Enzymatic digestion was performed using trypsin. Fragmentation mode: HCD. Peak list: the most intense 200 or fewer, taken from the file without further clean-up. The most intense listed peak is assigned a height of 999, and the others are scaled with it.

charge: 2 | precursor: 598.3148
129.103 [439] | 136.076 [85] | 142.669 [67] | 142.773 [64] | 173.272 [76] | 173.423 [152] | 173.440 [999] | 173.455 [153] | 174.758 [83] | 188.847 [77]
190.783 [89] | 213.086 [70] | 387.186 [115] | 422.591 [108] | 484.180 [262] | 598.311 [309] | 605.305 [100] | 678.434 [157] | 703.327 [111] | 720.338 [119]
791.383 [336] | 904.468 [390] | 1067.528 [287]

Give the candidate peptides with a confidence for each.
KYIADSLEEK (firm, 99%)

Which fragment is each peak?
129.10 is y1-H2O, 904.47 is y8, 791.38 is y7, 598.31 is precursor++, 1067.53 is y9, 720.34 is y6, 387.19 is y3-H2O, 703.33 is y6-NH3, 605.31 is y5, 136.08 is imm(Y)

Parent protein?
Dynein axonemal heavy chain 8 (Dnah8, Q91XQ0), residues 4120 to 4129.